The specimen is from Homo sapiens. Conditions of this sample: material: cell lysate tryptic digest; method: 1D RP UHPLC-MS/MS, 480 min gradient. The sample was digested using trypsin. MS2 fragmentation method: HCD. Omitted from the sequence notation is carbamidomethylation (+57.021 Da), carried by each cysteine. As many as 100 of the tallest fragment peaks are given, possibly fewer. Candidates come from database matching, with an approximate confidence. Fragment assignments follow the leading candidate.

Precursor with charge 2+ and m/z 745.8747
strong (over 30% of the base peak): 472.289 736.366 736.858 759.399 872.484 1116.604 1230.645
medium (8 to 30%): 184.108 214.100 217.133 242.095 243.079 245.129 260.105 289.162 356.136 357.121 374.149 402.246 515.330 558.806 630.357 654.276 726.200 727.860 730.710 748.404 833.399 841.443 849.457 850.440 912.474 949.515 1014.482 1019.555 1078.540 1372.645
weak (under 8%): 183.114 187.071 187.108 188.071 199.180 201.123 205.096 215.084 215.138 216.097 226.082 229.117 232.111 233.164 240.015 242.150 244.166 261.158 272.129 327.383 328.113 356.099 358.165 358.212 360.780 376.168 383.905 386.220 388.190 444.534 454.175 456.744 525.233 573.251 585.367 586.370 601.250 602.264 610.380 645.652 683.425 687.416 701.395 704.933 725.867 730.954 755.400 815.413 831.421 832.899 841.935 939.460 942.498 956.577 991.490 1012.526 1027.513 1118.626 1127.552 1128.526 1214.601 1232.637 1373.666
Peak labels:
289.162: y2
402.246: y3
515.330: y4
630.357: y5
759.399: y6
872.484: y7
1019.555: y8
1116.604: y9
558.806: y9 2+
1230.645: y10
260.105: b2
374.149: b3
242.095: b2-H2O
243.079: b2-NH3
356.136: b3-H2O
357.121: b3-NH3
454.175: b4-NH3
232.111: a2
736.366: p-H2O 2+
736.858: p-NH3 2+
201.123: internal DI-CO
217.133: internal PF-CO
229.117: internal DI
233.164: internal FI-CO
245.129: internal PF
261.158: internal FI
358.212: internal PFI
Peptide: QMNPFIEDILNR with an M+1 precursor
Match probability: 90%
Competing matches: none
Molecular formula: C65H104N18O20S
Order not shown by the fragments: Q1-M2, N11-R12